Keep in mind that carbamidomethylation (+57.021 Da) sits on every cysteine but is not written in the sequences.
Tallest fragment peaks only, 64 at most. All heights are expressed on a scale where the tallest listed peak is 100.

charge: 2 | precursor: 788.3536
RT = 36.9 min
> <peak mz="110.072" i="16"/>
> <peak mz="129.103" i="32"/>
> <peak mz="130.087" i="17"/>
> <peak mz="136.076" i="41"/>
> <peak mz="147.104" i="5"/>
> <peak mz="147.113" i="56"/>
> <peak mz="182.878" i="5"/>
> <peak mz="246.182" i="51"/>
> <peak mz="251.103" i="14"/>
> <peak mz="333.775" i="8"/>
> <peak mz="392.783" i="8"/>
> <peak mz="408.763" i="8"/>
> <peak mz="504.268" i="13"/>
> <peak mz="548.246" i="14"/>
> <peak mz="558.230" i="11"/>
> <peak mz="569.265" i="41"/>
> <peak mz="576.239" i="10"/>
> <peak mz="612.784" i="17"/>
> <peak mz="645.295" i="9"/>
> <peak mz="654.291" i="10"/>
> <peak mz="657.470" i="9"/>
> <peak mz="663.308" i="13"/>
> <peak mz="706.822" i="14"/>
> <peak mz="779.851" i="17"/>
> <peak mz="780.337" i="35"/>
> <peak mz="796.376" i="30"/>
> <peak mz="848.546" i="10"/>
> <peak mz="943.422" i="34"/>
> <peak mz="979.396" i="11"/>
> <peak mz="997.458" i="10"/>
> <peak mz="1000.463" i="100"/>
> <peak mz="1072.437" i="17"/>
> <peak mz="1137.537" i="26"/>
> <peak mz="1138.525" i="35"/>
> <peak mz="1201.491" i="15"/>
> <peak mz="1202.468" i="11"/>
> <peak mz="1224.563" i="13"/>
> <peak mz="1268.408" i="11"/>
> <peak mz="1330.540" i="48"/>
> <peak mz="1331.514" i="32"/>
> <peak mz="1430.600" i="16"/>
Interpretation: YSTSHGFYEEEVK
Est. probability: 99%
Modified residues: none | Formula: C71H98N16O25 | Theoretical neutral mass: 1574.6889 Da | Precursor mass error: +2.4 ppm | Protein match: Ethylmalonyl-CoA decarboxylase (ECHDC1, Q9NTX5) | Taxon: Homo sapiens | Precursor neutral mass: 1574.693 Da | Stretches of unproven order: G6-F7, Y8-E9
Peak assignments: 1000.463 = y8+, 147.113 = y1+, 246.182 = y2+, 1330.540 = b11+, 136.076 = Y immonium, 569.265 = y9++, 780.337 = b7+, 129.103 = y1-H2O+, 796.376 = y6+, 1137.537 = y9+, 612.784 = y10++, 130.087 = y1-NH3+, 1072.437 = b9+, 779.851 = prec-NH3++, 110.072 = H immonium, 1201.491 = b10+, 706.822 = y12++, 251.103 = b2+, 548.246 = a5+, 504.268 = y4+, 1224.563 = y10+, 663.308 = y11++, 558.230 = b5-H2O+, 576.239 = b5+, 654.291 = y11-H2O++

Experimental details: Sampled organism(s): Homo sapiens. Fragmentation method: HCD.